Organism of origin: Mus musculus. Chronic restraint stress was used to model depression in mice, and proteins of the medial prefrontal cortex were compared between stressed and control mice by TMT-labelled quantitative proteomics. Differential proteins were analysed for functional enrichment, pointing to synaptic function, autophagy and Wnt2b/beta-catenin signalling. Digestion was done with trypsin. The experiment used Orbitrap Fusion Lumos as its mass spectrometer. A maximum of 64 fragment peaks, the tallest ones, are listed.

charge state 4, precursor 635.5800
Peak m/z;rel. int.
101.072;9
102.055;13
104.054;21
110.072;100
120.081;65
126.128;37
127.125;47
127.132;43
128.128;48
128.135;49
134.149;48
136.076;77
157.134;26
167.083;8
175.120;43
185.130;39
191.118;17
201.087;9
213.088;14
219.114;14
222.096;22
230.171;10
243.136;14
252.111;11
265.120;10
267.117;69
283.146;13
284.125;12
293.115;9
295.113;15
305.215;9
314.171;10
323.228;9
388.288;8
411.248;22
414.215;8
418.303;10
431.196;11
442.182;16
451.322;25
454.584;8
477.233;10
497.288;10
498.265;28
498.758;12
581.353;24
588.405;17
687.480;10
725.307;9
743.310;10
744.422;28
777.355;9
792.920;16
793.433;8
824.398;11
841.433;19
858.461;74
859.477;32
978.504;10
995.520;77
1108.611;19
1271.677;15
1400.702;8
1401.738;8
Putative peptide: MYFAETVLALEYLHNYGIVHR (99%)
Formula: C119H175N29O31S
Error: +7.1 ppm
Share of listed intensity explained: 63%
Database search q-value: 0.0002
Stretches of unproven order: M1-Y2, A4-T6, V7-L8, A9-L10, G17-I18, V19-H20
Marked peaks: 110.07 -> immonium H, 136.08 -> immonium Y, 995.52 -> y8, 858.46 -> y7, 267.12 -> a2, 120.08 -> immonium F, 175.12 -> y1, 185.13 -> internal LA, 498.27 -> y8++, 744.42 -> y6, 157.13 -> internal LA-CO, 581.35 -> y5, 411.25 -> y3, 104.05 -> immonium M, 1108.61 -> y9, 841.43 -> b14++, 191.12 -> internal FA-CO, 792.92 -> y13++, 442.18 -> b3, 295.11 -> b2, 1271.68 -> y10, 243.14 -> internal LE, 219.11 -> internal FA, 102.06 -> immonium E, 252.11 -> internal HN, 477.23 -> internal ALEY, 743.31 -> b6, 978.50 -> y8-NH3, 265.12 -> internal EY-CO, 314.17 -> internal ALE, 725.31 -> b6-H2O, 293.12 -> internal EY, 201.09 -> internal AE, 414.22 -> internal YLH, 1400.70 -> y11